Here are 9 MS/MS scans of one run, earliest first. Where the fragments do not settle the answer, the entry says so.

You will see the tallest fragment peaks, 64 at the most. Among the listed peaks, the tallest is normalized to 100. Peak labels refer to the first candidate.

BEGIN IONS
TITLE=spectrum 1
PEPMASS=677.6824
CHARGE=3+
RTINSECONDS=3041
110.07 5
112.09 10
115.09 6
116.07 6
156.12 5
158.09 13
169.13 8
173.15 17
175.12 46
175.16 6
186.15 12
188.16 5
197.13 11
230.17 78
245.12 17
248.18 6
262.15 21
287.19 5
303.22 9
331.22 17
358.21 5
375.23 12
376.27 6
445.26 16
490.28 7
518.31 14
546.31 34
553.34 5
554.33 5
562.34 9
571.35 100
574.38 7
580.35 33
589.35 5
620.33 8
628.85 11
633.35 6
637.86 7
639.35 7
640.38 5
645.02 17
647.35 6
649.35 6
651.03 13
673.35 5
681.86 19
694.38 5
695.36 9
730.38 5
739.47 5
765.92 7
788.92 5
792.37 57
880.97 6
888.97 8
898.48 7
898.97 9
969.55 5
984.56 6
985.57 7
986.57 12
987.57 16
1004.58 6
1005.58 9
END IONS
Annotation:
  175.12 y1+ +R
  262.15 y2+ +S
  375.23 y3+ +I
  571.35 y5+ +PV
  580.35 y9++
  637.86 y10++ +N[+0.9840]
  331.22 b1+ +[+229.1629]-T
  445.26 b2+ +N
  158.09 y1-NH3+
  245.12 y2-NH3+
  358.21 y3-NH3+
  553.34 y5-H2O+
  554.33 y5-NH3+
  640.38 y6-H2O+
  694.38 y11-H2O++
  681.86 b9-H3PO4++
  730.38 b10-H3PO4++
  303.22 a1+
  645.02 parent-H3PO4+++
  169.13 internal-PV-CO
  197.13 internal-PV
  589.35 internal-GSK[+229.1629]S
  112.09 Imm-R-NH3
  230.17 tag ion
Proposed sequence: [+229.1629]-TNT[+79.9663]MN[+0.9840]GSK[+229.1629]SPVISR
P(correct): 0.50
Close rivals: [+229.1629]-TNTMNGSK[+229.1629]S[+79.9663]PVISR as its M+1 isotope 0.40
Taxon: Homo sapiens

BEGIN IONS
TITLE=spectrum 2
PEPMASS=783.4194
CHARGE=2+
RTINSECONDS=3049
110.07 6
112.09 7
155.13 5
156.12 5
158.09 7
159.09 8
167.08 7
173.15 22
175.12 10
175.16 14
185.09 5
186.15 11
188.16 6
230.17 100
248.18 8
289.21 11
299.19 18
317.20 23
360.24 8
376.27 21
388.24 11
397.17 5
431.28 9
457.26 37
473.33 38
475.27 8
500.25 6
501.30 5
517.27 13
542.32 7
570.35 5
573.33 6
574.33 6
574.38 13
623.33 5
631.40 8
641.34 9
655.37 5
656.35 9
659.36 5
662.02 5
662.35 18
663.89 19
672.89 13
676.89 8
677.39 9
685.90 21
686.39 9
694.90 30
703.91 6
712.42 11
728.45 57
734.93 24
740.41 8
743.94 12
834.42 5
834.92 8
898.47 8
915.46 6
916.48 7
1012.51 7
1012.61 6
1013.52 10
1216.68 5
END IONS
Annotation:
  376.27 y1+ +K[+229.1629]
  574.38 y3+ +PT
  631.40 y4+ +G
  728.45 y5+ +P
  317.20 b1+ +[+229.1629]-S
  388.24 b2+ +A
  457.26 b3-H3PO4+
  641.34 b5-H3PO4+
  740.41 b6-H3PO4+
  289.21 a1+
  360.24 a2+
  230.17 tag ion
Proposed sequence: [+229.1629]-SAS[+79.9663]PSVPGPTK[+229.1629]
P(correct): 0.60
Close rivals: [+229.1629]-SASPS[+79.9663]VPGPTK[+229.1629] 0.35
Too few site-determining ions to place the modification firmly.
Taxon: Homo sapiens

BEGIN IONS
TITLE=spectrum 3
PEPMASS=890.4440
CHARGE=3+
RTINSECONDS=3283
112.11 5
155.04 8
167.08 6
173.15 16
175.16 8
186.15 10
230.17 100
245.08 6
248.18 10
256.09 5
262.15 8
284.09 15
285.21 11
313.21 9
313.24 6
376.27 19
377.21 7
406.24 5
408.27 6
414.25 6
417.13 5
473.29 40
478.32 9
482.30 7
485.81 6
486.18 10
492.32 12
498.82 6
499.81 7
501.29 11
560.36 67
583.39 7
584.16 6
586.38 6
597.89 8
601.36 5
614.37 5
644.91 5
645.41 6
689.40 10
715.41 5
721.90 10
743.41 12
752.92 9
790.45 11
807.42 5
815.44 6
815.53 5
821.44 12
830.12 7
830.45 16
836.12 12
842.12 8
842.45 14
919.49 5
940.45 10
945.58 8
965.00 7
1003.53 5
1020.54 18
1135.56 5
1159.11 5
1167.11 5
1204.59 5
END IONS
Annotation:
  376.27 y1+ +K[+229.1629]
  560.36 y3+ +PS
  689.40 y4+ +E
  790.45 y5+ +T
  919.49 y6+ +E
  1020.54 y7+ +T
  1135.56 y8+ +D
  377.21 b1+ +[+229.1629]-M[+15.9949]
  807.42 b5+
  1204.59 y9-H3PO4+
  414.25 b2-CH4SO+
  501.29 b3-CH4SO+
  614.37 b4-CH4SO+
  743.41 b5-CH4SO+
  230.17 tag ion
Proposed sequence: [+229.1629]-M[+15.9949]TSLETK[+229.1629]TS[+79.9663]DTETEPSK[+229.1629] as its M+1 isotope
P(correct): 0.60
Close rivals: [+229.1629]-M[+15.9949]TSLET[+79.9663]K[+229.1629]TSDTETEPSK[+229.1629] as its M+1 isotope 0.10; [+229.1629]-M[+15.9949]TSLETK[+229.1629]T[+79.9663]SDTETEPSK[+229.1629] as its M+1 isotope 0.10; [+229.1629]-M[+15.9949]TS[+79.9663]LETK[+229.1629]TSDTETEPSK[+229.1629] as its M+1 isotope 0.05
Too few site-determining ions to place the modification firmly.
Taxon: Homo sapiens

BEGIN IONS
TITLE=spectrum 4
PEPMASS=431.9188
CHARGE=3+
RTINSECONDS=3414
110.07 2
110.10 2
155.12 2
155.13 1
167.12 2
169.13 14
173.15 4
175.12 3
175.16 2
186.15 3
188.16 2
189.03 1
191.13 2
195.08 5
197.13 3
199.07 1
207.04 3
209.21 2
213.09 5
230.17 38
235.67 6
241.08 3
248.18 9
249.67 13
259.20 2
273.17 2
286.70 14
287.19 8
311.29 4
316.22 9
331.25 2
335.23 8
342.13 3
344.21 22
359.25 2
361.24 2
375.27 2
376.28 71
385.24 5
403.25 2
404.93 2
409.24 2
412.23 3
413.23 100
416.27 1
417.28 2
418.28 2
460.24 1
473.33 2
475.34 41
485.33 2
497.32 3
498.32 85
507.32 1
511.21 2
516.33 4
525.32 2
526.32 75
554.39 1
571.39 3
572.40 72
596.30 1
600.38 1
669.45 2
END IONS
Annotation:
  376.28 y1+ +K[+229.1629]
  475.34 y2+ +V
  572.40 y3+ +P
  286.70 y3++
  669.45 y4+ +P
  335.23 y4++
  287.19 b1+ +[+229.1629]-G
  344.21 b2+ +G
  511.21 b3+ +S[+79.9663]
  359.25 y1-NH3+
  554.39 y3-H2O+
  413.23 b3-H3PO4+
  526.32 b4-H3PO4+
  259.20 a1+
  316.22 a2+
  169.13 internal-PV-CO
  197.13 internal-PV
  230.17 tag ion
Proposed sequence: [+229.1629]-GGS[+79.9663]LPPVK[+229.1629] as its M+1 isotope
P(correct): 0.99
Close rivals: none
Elemental formula: C50[13C]8H100N11[15N]2O17P; Taxon: Homo sapiens

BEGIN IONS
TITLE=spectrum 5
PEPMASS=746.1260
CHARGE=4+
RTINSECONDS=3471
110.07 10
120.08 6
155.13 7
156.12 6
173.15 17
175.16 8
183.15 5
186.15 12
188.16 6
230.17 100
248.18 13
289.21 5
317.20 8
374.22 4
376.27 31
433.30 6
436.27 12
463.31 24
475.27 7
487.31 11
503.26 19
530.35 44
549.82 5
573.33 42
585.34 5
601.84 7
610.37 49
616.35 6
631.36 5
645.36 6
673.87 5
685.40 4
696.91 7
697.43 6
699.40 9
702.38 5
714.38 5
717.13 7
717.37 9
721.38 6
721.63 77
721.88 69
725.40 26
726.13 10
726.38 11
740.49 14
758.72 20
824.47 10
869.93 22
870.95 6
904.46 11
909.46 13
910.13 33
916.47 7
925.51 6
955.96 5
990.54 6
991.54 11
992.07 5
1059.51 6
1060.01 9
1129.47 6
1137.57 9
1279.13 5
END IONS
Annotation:
  376.27 y1+ +K[+229.1629]
  463.31 y2+ +S
  610.37 y3+ +F
  725.40 y4+ +D
  824.47 y5+ +V
  925.51 y6+ +T
  317.20 b1+ +[+229.1629]-S
  374.22 b2+ +G
  503.26 b3+ +E
  616.35 b4+ +I
  487.31 b5++ +K[+229.1629]
  573.33 b7++ +GN[+0.9840]
  601.84 b8++ +G
  869.93 y15-H3PO4++
  955.96 y17-H3PO4++
  1137.57 b19-H3PO4++
  289.21 a1+
  475.27 a3+
  721.63 parent-H3PO4++++
  120.08 Imm-F
  230.17 tag ion
  721.88 parent-H3PO4++++ isotope
Proposed sequence: [+229.1629]-SGEIK[+229.1629]GN[+0.9840]GS[+79.9663]GGSRENSTVDFSK[+229.1629]
P(correct): 0.90
Close rivals: none
Elemental formula: C113[13C]12H205N31[15N]3O47P; Error: +0.0 ppm; Taxon: Homo sapiens

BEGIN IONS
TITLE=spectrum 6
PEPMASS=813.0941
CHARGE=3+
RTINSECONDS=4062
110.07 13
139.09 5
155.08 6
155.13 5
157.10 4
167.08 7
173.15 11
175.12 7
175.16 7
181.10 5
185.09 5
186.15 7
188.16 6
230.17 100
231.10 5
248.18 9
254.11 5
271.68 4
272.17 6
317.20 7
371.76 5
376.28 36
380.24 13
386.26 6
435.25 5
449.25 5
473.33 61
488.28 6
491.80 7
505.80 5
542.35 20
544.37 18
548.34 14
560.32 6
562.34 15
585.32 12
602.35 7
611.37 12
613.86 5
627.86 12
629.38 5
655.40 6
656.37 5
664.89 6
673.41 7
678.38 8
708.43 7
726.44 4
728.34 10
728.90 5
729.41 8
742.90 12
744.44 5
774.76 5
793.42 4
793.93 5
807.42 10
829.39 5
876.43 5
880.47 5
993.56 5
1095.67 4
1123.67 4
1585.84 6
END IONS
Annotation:
  376.28 y1+ +K[+229.1629]
  473.33 y2+ +P
  317.20 b1+ +[+229.1629]-S
  602.35 b3+ +ER
  449.25 b6++ +PPT
  505.80 b7++ +I
  1123.67 b8+ +L
  562.34 b8++
  627.86 b9++ +M
  678.38 b10++ +T
  742.90 b11++ +E
  807.42 b12++ +E
  542.35 y3-H3PO4+
  271.68 y3-H3PO4++
  629.38 y4-H3PO4+
  726.44 y5-H3PO4+
  585.32 b3-NH3+
  880.47 b6-NH3+
  993.56 b7-NH3+
  1095.67 a8+
  230.17 tag ion
Proposed sequence: [+229.1629]-SERPPTILMTEEPSS[+79.9663]PK[+229.1629]
P(correct): 0.98
Close rivals: none
Elemental formula: C97[13C]8H176N23[15N]2O36PS; Error: +9.3 ppm; Taxon: Homo sapiens

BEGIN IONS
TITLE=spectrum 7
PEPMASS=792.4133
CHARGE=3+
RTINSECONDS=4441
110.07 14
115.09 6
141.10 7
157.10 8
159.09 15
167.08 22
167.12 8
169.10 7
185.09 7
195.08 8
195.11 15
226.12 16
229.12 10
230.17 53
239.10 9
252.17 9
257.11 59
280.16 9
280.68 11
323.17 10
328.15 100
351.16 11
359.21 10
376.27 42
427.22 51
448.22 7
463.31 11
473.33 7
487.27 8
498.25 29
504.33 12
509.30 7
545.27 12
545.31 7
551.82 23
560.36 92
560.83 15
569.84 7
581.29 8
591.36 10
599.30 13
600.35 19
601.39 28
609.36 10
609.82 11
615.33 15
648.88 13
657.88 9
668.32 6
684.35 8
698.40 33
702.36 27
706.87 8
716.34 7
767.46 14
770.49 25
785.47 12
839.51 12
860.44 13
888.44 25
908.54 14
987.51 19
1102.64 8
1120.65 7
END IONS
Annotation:
  376.27 y1+ +K[+229.1629]
  504.33 y2+ +Q
  601.39 y3+ +P
  785.47 y5+ +PS
  359.21 b1+ +[+229.1629]-E
  487.27 b2+ +Q
  615.33 b3+ +Q
  702.36 b4+ +S
  888.44 b5+ +W
  987.51 b6+ +V
  767.46 y5-H2O+
  545.31 y8-H2O++
  684.35 b4-H2O+
  860.44 a5+
  323.17 internal-PPQ
  159.09 Imm-W
  230.17 tag ion
Proposed sequence: [+229.1629]-EQQSWVIS[+79.9663]PPQPSPQK[+229.1629] as its M+1 isotope
P(correct): 0.65
Close rivals: [+229.1629]-EQQSWVISPPQPS[+79.9663]PQK[+229.1629] as its M+1 isotope 0.35
Too few site-determining ions to place the modification firmly.
Taxon: Homo sapiens

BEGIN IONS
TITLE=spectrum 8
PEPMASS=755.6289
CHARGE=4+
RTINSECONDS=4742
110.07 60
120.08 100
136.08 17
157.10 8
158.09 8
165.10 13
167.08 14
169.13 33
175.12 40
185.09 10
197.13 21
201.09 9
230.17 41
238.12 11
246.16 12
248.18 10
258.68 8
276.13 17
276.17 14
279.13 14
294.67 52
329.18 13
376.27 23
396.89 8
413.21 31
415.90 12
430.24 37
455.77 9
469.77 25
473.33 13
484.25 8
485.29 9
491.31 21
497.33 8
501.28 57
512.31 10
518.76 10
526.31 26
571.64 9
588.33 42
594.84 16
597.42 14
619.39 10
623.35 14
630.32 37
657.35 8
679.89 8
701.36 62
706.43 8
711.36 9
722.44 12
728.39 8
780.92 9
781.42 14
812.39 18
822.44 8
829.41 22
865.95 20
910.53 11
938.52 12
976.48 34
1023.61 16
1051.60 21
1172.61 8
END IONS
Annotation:
  175.12 y1+ +R
  430.24 y4+ +PSA
  501.28 y5+ +A
  630.32 y6+ +E
  701.36 y7+ +A
  829.41 y8+ +Q
  976.48 y9+ +F
  1172.61 y11+ +PV
  588.33 b3+ +[+229.1629]-RSN[+0.9840]
  294.67 b3++
  518.76 b7++
  158.09 y1-NH3+
  413.21 y4-NH3+
  484.25 y5-NH3+
  812.39 y8-NH3+
  657.35 b4-H3PO4+
  329.18 b4-H3PO4++
  728.39 b5-H3PO4+
  938.52 b7-H3PO4+
  469.77 b7-H3PO4++
  1051.60 b8-H3PO4+
  526.31 b8-H3PO4++
  594.84 b9-H3PO4++
  623.35 b10-H3PO4++
  679.89 b11-H3PO4++
  780.92 b13-H3PO4++
  157.10 internal-SP-CO
  167.08 internal-SP-H2O
  169.13 internal-PV-CO
  185.09 internal-SP
  197.13 internal-PV
  201.09 internal-AE
  276.13 internal-FQ
  110.07 Imm-H
  120.08 Imm-F
  230.17 tag ion
  781.42 b13-H3PO4++ isotope
Proposed sequence: [+229.1629]-RSN[+0.9840]S[+79.9663]APLIHGLSDTSPVFQAEAPSAR as its M+1 isotope
P(correct): 0.90
Close rivals: none
Elemental formula: C124[13C]4H206N36[15N]O45P; Taxon: Homo sapiens

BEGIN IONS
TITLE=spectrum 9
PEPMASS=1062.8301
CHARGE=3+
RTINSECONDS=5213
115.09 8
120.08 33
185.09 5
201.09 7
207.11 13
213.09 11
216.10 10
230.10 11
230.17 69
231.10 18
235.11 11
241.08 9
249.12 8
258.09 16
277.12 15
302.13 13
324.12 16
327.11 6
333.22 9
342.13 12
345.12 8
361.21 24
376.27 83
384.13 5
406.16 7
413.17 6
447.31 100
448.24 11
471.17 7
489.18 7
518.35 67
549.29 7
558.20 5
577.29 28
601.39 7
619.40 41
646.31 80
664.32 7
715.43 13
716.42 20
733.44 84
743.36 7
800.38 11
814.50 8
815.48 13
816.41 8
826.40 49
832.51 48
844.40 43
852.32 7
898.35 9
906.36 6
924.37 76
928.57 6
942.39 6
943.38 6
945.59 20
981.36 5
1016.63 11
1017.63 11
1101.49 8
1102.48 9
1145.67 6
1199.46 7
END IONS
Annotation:
  376.27 y1+ +K[+229.1629]
  447.31 y2+ +A
  518.35 y3+ +A
  619.40 y4+ +T
  733.44 y5+ +N
  832.51 y6+ +V
  945.59 y7+ +L
  1016.63 y8+ +A
  1145.67 y9+ +E
  361.21 b1+ +[+229.1629]-M
  942.39 b6+
  601.39 y4-H2O+
  715.43 y5-H2O+
  716.42 y5-NH3+
  814.50 y6-H2O+
  815.48 y6-NH3+
  928.57 y7-NH3+
  646.31 b4-H3PO4+
  743.36 b5-H3PO4+
  844.40 b6-H3PO4+
  924.37 b6-H2O+
  333.22 a1+
  185.09 internal-SP
  201.09 internal-EA
  207.11 internal-SF-CO
  213.09 internal-ET-H2O
  216.10 internal-NT
  231.10 internal-ET
  235.11 internal-SF
  249.12 internal-FE-CO
  277.12 internal-FE
  302.13 internal-TEA
  406.16 internal-FEE
  120.08 Imm-F
  230.17 tag ion
  943.38 b6+ isotope
  1017.63 y8+ isotope
Proposed sequence: [+229.1629]-MS[+79.9663]ESPTP[+15.9949]C[+57.0215]SGSSFEETEALVNTAAK[+229.1629] as its M+2 isotope
P(correct): 0.99
Close rivals: none
Elemental formula: C124[13C]8H213N30[15N]2O52PS2; Taxon: Homo sapiens

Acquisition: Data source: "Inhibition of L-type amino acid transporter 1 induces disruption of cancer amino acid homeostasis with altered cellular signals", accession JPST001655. Organism(s): Homo sapiens. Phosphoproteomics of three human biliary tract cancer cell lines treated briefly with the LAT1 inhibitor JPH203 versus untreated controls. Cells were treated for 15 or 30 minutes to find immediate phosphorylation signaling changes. Sample conditions: material: biliary tract cancer cells; strain: KKU-100; time: 15 min; extract: Fe(III)-IMAC phosphopeptide enrichment. Enzymatic digestion was performed using trypsin. The spectra were recorded on Q Exactive.